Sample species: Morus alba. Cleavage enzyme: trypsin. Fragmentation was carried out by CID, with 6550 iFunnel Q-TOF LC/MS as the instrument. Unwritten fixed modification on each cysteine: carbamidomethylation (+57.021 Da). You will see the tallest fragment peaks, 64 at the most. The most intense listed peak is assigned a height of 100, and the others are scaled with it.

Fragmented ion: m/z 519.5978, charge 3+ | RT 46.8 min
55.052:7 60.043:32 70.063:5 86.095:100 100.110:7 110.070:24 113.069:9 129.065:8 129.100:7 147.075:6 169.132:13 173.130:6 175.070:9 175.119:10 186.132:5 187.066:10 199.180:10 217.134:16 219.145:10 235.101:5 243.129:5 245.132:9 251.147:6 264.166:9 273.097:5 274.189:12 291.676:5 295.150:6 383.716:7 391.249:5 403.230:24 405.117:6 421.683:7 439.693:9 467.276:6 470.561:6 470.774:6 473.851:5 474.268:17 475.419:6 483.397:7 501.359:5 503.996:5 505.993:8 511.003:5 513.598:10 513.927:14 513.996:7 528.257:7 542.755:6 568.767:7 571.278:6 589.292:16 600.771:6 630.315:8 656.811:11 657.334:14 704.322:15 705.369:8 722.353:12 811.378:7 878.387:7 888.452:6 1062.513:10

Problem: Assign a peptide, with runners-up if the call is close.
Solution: {"IMLHLASSDDAEVR": "near certain, 99%"}

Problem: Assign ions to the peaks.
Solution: 175.12 is y(1) +R; 274.19 is y(2) +V; 403.23 is y(3) +E; 474.27 is y(4) +A; 589.29 is y(5) +D; 295.15 is y(5) 2+; 704.32 is y(6) +D; 878.39 is y(8) +SS; 439.69 is y(8) 2+; 1062.51 is y(10) +LA; 722.35 is y(13) 2+ +MLH; 245.13 is b(2) +IM; 383.72 is b(7) 2+; 571.28 is y(5)-H2O; 568.77 is b(11)-H2O 2+; 217.13 is a(2); 513.60 is prec-H2O 3+; 513.93 is prec-NH3 3+; 147.08 is SS-CO internal; 175.07 is SS internal; 60.04 is imm(S); 86.10 is imm(L/I); 110.07 is imm(H)